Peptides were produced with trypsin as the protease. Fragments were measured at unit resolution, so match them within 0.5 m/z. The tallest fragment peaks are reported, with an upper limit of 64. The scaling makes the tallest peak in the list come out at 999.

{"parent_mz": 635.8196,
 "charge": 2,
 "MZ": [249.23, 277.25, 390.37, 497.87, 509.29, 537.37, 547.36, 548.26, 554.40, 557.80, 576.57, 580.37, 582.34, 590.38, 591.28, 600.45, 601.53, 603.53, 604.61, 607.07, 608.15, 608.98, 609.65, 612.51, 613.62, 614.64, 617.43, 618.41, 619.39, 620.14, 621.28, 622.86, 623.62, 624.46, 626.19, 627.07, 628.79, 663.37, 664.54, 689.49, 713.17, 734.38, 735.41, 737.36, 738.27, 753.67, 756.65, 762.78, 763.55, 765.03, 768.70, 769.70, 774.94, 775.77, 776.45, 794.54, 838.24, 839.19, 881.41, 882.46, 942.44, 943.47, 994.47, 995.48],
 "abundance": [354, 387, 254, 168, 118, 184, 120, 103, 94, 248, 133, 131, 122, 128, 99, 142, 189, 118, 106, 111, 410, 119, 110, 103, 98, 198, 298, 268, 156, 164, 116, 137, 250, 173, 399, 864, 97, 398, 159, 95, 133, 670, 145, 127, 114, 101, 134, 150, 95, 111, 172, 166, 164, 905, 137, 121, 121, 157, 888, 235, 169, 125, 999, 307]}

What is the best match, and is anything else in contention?
YLLFADADGASK - secure

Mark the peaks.
y10 at 994.47, y9 at 881.41, prec-H2O++ at 627.07, y8 at 734.38, y7 at 663.37, b2 at 277.25, a2 at 249.23, y10 13C at 995.48, b3 at 390.37, y9 13C at 882.46, b4 at 537.37, y10++ at 497.87, y7 13C at 664.54, y8 13C at 735.41, b7-H2O at 776.45, a5 at 580.37, b5-H2O at 590.38, b7 at 794.54, a4 at 509.29, y11++ at 554.40

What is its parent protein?
Dolichyl-phosphate beta-glucosyltransferase (A0A8W8LEJ1), residues 176 to 187 (other genes whose proteins hold it: 3).

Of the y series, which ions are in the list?
y7, y8, y9, y10 and y11.

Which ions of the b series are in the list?
b2, b3, b4 and b7.

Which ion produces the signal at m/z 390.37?
Assignment for m/z 390.37: b3, i.e. the first 3 residues (YLL), charge 1+.